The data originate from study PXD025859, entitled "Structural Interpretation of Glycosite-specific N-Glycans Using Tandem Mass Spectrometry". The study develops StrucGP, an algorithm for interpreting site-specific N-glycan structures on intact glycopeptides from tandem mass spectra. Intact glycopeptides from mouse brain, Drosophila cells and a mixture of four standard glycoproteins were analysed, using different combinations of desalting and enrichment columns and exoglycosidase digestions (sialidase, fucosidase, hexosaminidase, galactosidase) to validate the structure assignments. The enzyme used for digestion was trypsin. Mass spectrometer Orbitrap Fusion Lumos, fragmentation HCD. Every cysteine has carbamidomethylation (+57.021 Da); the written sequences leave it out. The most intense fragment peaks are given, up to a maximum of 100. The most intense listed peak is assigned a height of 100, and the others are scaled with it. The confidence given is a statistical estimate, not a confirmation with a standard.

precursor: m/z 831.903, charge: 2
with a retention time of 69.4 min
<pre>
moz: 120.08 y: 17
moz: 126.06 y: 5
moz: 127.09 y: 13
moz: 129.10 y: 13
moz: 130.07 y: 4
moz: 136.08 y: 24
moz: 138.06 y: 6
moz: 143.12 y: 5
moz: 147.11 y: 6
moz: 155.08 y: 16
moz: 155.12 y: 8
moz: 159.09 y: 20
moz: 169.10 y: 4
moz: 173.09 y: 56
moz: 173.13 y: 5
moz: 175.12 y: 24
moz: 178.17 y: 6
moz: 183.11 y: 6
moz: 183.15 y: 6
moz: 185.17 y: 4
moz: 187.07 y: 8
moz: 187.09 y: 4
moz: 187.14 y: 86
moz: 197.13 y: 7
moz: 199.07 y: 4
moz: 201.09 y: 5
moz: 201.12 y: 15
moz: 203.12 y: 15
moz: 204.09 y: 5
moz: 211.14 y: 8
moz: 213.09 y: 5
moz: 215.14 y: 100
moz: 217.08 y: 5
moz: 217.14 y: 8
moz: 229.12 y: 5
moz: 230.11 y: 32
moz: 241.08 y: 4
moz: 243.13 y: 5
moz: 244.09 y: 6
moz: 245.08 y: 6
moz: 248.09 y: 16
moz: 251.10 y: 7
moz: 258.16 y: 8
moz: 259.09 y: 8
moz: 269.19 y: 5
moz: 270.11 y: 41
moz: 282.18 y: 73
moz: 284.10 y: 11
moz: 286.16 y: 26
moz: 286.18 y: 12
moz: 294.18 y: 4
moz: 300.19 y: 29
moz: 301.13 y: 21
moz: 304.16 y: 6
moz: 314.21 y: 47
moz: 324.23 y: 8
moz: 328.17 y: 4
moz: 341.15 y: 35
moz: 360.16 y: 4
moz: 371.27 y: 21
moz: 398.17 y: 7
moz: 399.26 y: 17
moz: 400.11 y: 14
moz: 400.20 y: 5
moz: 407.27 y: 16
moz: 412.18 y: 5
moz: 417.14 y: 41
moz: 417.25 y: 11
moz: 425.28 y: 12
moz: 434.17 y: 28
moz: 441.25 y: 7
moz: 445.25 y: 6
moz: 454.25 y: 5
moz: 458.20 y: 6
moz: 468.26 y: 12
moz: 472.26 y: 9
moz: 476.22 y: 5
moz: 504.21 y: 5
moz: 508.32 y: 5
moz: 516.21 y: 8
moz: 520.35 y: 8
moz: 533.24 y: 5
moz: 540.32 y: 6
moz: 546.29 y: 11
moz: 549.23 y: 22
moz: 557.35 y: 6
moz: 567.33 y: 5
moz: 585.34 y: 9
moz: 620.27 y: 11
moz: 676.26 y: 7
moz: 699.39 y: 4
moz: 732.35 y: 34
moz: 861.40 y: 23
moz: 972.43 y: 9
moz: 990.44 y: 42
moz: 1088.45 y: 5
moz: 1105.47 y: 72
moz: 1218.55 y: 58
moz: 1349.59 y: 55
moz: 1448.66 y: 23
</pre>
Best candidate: TLVMLDEQ(deam)GEQ(deam)LER
Estimated probability: 99%
Elemental formula: C69H115N17O28S; Bond coverage: 11 of 13; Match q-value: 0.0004; Neutral mass: 1661.791 Da; Order taken from the database: T1-L2, G9-E10
Peaks accounted for: 175.12 = y1, 187.07 = int(Q(deam)G), 187.14 = a2, 197.13 = b2-H2O, 201.12 = int(LD-CO), 215.14 = b2, 217.08 = int(DE-CO), 229.12 = int(LD), 241.08 = int(EQ(deam)-H2O), 243.13 = int(Q(deam)L), 245.08 = int(DE), 259.09 = int(EQ(deam)), 304.16 = y2, 314.21 = b3, 360.16 = int(MLD), 417.25 = y3, 445.25 = b4, 540.32 = b5-H2O, 546.29 = y4, 732.35 = y6, 861.40 = y7, 972.43 = y8-H2O, 990.44 = y8, 1088.45 = y9-NH3, 1105.47 = y9, 1218.55 = y10, 1349.59 = y11, 1448.66 = y12